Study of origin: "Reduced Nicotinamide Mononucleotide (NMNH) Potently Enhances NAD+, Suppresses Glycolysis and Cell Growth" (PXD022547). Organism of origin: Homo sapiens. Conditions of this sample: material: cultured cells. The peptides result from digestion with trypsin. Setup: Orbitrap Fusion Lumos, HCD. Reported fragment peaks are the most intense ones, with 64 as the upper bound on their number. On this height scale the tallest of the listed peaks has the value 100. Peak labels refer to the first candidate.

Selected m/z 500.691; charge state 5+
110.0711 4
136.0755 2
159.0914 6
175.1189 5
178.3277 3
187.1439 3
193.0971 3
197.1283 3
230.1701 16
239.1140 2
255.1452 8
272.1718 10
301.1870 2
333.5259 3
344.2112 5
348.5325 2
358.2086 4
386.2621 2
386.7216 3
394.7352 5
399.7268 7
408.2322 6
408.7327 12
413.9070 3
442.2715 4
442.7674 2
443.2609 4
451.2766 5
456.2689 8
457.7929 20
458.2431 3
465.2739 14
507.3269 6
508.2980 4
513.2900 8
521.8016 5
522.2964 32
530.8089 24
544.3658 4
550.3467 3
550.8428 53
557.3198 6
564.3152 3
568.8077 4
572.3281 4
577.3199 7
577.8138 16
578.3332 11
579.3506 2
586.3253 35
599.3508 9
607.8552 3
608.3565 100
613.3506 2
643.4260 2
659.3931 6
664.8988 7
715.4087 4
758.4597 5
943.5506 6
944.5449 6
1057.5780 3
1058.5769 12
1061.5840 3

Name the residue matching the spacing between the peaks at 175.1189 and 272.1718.
Difference 97.0529, in line with proline (P) (residue mass 97.0528).

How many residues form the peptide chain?
17 amino acid residues.

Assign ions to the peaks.
y1 +R = 175.1189 | y2 +P = 272.1718 | y4 +VW = 557.3198 | y5²⁺ +K[TMT6plex] = 457.7929 | y6²⁺ +V = 507.3269 | y7²⁺ +S = 550.8428 | y8²⁺ +D = 608.3565 | y9²⁺ +I = 664.8988 | b4 = 715.4087 | b4²⁺ = 358.2086 | b5²⁺ +T = 408.7327 | b6²⁺ +L = 465.2739 | b7²⁺ +N = 522.2964 | b7³⁺ = 348.5325 | b8²⁺ +Q = 586.3253 | y2-NH3 = 255.1452 | y8-H2O²⁺ = 599.3508 | b5-H2O²⁺ = 399.7268 | b6-H2O²⁺ = 456.2689 | b7-H2O²⁺ = 513.2900 | b8-H2O²⁺ = 577.3199 | b8-NH3²⁺ = 577.8138 | a2 = 193.0971 | int. HT = 239.1140 | int. SVK[TMT6plex] = 544.3658 | int. DSVK[TMT6plex] = 659.3931 | Imm-H = 110.0711 | Imm-Y = 136.0755 | Imm-W = 159.0914 | tag ion = 230.1701

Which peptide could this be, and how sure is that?
  GYK[TMT6plex]HTLNQIDSVK[TMT6plex]VWPR, 99%

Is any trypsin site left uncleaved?
missed=2; after K3 and K13.

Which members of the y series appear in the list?
y1, y2, y4, y5, y6, y7, y8 and y9.

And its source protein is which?
Alpha-2-HS-glycoprotein (AHSG, P12763, Bos taurus), residues 55 to 71.